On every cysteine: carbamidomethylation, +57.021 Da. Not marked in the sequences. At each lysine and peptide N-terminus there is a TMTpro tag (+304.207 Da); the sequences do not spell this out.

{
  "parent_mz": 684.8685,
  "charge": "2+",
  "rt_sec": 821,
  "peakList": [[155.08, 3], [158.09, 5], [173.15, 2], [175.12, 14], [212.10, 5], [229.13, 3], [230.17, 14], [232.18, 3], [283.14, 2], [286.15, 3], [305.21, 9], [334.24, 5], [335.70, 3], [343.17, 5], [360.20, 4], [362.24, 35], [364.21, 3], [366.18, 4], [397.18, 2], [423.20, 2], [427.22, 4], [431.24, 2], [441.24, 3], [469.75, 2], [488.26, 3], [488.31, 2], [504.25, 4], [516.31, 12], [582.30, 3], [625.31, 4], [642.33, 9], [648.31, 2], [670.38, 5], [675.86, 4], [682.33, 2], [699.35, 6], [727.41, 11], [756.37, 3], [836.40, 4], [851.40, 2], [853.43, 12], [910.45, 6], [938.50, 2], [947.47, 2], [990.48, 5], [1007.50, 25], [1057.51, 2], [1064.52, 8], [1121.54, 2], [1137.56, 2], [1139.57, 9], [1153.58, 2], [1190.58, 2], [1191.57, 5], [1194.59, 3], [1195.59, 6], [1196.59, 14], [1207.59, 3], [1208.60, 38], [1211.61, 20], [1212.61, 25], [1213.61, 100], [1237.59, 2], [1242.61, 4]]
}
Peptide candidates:
  GPGPGGPGGAGGAR	confident
Calculated mass: 1367.7231 Da
Matched intensity: 43%
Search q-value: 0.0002
Protein match: Neurogranin (Nrgn, Q04940)
Residues: 55-68
Annotated peaks:
175.12,y(1)
360.20,y(4)
431.24,y(5)
488.26,y(6)
642.33,y(8)
699.35,y(9)
756.37,y(10)
853.43,y(11)
427.22,y(11)++
910.45,y(12)
1007.50,y(13)
504.25,y(13)++
362.24,b(1)
516.31,b(3)
670.38,b(5)
727.41,b(6)
938.50,b(9)
158.09,y(1)-NH3
229.13,y(2)-NH3
286.15,y(3)-NH3
343.17,y(4)-NH3
625.31,y(8)-NH3
682.33,y(9)-NH3
836.40,y(11)-NH3
990.48,y(13)-NH3
334.24,a(1)
488.31,a(3)
675.86,prec-H2O++
212.10,int GPG
283.14,int PGGA
366.18,int PGPGG
397.18,int PGGAGG
423.20,int PGGPGG
305.21,tag ion

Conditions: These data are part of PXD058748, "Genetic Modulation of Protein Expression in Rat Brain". The sample derives from Rattus norvegicus. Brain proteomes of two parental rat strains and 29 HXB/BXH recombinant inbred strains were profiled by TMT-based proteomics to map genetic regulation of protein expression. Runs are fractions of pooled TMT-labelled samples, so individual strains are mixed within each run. Conditions of this sample: material: whole brain. Proteins were proteolysed with trypsin. MS/MS on Orbitrap Fusion, fragmentation by HCD.